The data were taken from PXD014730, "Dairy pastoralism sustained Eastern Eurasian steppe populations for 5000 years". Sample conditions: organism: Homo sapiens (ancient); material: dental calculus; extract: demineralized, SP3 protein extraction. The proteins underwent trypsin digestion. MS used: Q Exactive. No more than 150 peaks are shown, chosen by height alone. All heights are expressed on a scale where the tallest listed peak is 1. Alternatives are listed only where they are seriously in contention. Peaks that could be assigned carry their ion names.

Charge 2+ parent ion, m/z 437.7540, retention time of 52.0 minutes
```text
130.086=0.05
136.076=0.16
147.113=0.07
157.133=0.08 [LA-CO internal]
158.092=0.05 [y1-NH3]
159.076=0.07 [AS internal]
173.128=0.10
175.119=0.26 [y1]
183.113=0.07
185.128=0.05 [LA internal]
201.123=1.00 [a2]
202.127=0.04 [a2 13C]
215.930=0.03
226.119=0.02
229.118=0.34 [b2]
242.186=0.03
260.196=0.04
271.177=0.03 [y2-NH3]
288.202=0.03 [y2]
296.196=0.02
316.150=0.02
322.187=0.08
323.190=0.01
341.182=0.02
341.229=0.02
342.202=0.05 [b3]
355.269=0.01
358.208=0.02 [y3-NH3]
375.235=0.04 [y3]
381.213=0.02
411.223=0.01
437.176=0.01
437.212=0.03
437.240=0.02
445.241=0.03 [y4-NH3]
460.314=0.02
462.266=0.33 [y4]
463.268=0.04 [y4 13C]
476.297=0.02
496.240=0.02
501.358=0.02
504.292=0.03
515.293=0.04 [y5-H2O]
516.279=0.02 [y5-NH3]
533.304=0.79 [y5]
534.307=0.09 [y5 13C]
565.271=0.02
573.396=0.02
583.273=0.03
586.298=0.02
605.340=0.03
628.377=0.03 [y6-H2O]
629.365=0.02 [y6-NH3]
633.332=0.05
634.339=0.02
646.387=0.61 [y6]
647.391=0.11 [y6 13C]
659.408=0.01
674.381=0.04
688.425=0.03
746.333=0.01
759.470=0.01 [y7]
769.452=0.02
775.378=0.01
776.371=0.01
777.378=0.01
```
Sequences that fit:
1. DLLASSLR, probability 99%
Mods: none
Bond coverage: 7 of 7
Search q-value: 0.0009
Precursor neutral mass: 873.493 Da